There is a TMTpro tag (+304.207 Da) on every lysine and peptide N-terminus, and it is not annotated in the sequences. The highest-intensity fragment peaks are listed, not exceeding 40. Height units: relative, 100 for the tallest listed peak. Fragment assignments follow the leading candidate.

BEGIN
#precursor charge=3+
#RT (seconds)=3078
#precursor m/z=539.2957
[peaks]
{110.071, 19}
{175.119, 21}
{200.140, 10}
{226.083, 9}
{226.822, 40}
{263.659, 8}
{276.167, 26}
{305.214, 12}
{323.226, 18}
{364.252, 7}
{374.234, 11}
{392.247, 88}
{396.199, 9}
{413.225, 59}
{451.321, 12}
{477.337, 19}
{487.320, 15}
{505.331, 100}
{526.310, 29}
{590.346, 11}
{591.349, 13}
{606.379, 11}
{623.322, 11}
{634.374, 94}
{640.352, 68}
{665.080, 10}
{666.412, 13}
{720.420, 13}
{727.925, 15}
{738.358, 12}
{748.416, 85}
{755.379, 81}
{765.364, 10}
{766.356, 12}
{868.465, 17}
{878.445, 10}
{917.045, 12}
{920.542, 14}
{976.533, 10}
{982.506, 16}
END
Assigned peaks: 505.331 b2, 634.374 b3, 392.247 b1, 748.416 b4, 755.379 y6, 640.352 y5, 413.225 y3, 526.310 y4, 276.167 y2, 175.119 y1, 477.337 a2, 110.071 Imm-H, 868.465 y7, 982.506 y8, 487.320 b2-H2O, 720.420 a4, 738.358 y6-NH3, 305.214 intact tag, 606.379 a3, 623.322 y5-NH3, 976.533 b6, 396.199 y3-NH3, 263.659 y4(2+), 364.252 a1
Plausible peptides:
1. SIENLDNLHTR (high)
Calculated monoisotopic mass: 1614.8650 Da
Intensity explained: 79%
Order not fixed by the main ion series: none

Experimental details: The digestion used trypsin. Mass spectrometer used: Orbitrap Fusion Lumos.